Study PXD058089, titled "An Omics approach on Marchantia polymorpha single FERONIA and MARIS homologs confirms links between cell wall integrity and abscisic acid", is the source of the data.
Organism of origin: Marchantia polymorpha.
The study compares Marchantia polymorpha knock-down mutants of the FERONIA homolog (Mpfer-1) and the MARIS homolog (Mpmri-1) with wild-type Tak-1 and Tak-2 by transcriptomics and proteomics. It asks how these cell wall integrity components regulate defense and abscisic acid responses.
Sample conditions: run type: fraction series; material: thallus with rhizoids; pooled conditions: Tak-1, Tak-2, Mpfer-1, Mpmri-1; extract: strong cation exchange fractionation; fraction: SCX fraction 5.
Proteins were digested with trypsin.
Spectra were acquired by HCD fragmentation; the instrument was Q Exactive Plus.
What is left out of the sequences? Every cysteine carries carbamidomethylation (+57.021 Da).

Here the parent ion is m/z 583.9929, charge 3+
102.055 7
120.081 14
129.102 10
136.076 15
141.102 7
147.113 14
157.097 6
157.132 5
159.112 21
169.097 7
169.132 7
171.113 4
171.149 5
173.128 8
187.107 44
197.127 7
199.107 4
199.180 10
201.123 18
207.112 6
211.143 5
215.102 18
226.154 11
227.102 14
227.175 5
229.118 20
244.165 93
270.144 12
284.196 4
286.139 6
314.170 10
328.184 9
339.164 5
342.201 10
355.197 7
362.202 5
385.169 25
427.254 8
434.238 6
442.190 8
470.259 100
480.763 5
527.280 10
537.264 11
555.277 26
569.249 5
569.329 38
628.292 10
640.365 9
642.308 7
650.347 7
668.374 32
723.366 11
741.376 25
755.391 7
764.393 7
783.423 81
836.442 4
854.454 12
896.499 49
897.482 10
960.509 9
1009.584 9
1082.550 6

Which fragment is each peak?
102.055 imm(E), 129.102 y1-18, 147.113 y1, 159.112 a2, 169.097 b2-18, 169.132 internal VP-28, 171.113 internal GL, 187.107 b2, 197.127 internal VP, 199.107 internal PE-28, 199.180 internal LL-28, 201.123 internal LD-28, 215.102 internal DV, 226.154 y2-18, 227.102 internal PE, 227.175 internal LL, 229.118 internal LD, 244.165 y2, 270.144 internal PAT, 284.196 internal GLL, 286.139 internal DGL, 314.170 internal DVV, 328.184 internal LDV, 342.201 internal LLD, 355.197 b4, 385.169 internal PATD, 427.254 internal LDVV, 442.190 internal PATDG, 470.259 y4, 555.277 internal PATDGL, 569.329 y5, 628.292 b7, 723.366 b8-18, 741.376 b8, 783.423 y7, 836.442 b9-18, 854.454 b9, 896.499 y8, 1009.584 y9

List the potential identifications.
VSPATDGLLLDVVPEPK
Probability: 99%